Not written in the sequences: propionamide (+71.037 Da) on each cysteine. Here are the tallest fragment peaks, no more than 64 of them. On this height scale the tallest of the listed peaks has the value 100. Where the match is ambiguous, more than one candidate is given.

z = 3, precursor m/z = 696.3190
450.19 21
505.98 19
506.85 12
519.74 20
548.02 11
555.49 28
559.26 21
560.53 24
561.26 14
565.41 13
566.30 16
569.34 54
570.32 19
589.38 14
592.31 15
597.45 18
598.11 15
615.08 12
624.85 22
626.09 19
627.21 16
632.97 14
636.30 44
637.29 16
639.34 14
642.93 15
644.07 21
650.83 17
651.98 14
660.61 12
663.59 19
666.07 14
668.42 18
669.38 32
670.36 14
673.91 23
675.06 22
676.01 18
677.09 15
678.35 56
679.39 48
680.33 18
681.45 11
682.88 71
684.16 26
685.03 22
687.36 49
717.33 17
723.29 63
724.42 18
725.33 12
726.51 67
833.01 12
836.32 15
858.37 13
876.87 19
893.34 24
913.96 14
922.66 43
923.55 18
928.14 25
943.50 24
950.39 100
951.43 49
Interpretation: NEEDAGKM(ox)FVGGLSWDTSK (confidence 99%)
PTMs: oxidation on M8
Chemical formula: C89H135N23O33S
Theoretical neutral mass: 2085.9313 Da
Precursor mass error: +1.8 ppm
Share of listed intensity explained: 41%
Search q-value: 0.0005
Ion assignments: 450.19 = y4 | 519.74 = b9^2 | 559.26 = b5 | 569.34 = b10^2 | 636.30 = y5 | 637.29 = y5 M+1 | 682.88 = b13^2 | 723.29 = y6 | 724.42 = y6 M+1 | 726.51 = b14^2 | 836.32 = y7 | 876.87 = b16^2 | 893.34 = y8 | 922.66 = y17^2 | 950.39 = y9 | 951.43 = y9 M+1

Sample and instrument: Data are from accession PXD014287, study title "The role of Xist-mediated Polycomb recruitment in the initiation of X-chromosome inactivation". Origin (species): Mus musculus. Recorded for this sample: strain: male embryonic stem cells, Xist-TetOP; material: differentiating embryonic stem cells; treatment: doxycycline (Xist induction); dose: 1.5 µg/ml; time: day 3 of differentiation; medium: LIF withdrawal differentiation medium (DMEM, 10% FBS); extract: Xist ChIRP pull-down, SDS-PAGE separated. The digest was prepared with trypsin. Instrument: LTQ Orbitrap Velos. Fragment masses are of low resolution, good to about 0.5 m/z.